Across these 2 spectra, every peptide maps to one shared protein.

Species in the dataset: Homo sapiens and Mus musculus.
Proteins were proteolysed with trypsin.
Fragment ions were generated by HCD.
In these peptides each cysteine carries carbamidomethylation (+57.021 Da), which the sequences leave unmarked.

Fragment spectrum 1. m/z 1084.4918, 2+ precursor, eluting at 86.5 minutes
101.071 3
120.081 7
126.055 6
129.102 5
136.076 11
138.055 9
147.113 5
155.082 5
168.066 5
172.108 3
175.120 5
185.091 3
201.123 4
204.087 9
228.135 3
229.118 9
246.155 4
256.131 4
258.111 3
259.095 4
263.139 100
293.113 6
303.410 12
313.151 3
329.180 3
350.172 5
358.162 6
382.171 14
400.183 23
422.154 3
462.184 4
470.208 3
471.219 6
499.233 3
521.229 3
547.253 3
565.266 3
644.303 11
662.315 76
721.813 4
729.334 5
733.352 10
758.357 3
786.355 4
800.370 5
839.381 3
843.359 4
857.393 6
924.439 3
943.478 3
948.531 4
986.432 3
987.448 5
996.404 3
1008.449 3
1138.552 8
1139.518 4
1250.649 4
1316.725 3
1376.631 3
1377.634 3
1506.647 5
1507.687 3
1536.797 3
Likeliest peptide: VEEYEGPGFCGPLAPGTGSPF - 0.99
Matched peaks: 120.081 immonium F, 136.076 immonium Y, 155.082 internal GP, 185.091 internal SP, 201.123 a2, 229.118 b2, 256.131 internal PGT, 259.095 internal EE, 263.139 y2, 293.113 internal EY, 313.151 internal PGTG, 350.172 y3, 358.162 b3, 400.183 internal PGTGS, 422.154 internal EEY, 462.184 internal PGFC, 521.229 b4, 547.253 y6-H2O, 565.266 y6, 644.303 y7-H2O, 662.315 y7, 733.352 y8, 843.359 b8-H2O, 943.478 y10, 1506.647 b14

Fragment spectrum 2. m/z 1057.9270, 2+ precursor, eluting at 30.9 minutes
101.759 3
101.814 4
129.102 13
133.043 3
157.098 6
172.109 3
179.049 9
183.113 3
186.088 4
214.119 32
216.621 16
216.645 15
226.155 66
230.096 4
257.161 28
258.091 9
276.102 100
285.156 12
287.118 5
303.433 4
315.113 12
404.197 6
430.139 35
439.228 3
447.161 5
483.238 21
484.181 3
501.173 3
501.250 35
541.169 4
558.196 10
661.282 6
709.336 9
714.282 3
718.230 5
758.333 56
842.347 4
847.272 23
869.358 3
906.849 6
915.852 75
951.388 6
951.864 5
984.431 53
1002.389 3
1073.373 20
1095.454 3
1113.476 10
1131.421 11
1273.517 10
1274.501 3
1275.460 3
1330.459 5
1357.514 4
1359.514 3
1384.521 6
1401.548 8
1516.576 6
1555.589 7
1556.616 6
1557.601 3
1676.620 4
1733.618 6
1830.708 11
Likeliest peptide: VGGAPGCDQCEPEPCPKPC - 0.99
Matched peaks: 129.102 a2, 133.043 immonium C(cam), 157.098 b2, 179.049 y1, 186.088 internal GGA, 214.119 b3, 226.155 internal PK, 257.161 a4, 258.091 y2-H2O, 276.102 y2, 285.156 b4, 315.113 internal PGC, 404.197 y3, 430.139 internal PGCD, 439.228 b6, 483.238 y4-H2O, 501.250 y4, 558.196 internal PGCDQ, 661.282 y5, 709.336 internal PEPCPK, 714.282 b8, 718.230 internal PGCDQC, 758.333 y6, 842.347 b9, 869.358 y7-H2O, 906.849 y15-H2O²⁺, 915.852 y15²⁺, 984.431 y8, 1002.389 b10, 1095.454 y9-H2O, 1113.476 y9, 1131.421 b11, 1273.517 y10, 1357.514 b13, 1384.521 y11-NH3, 1401.548 y11, 1516.576 y12, 1676.620 y13, 1830.708 y15

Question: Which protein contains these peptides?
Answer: Mucin-2 (Fcgbp, E9Q9C6, Mus musculus).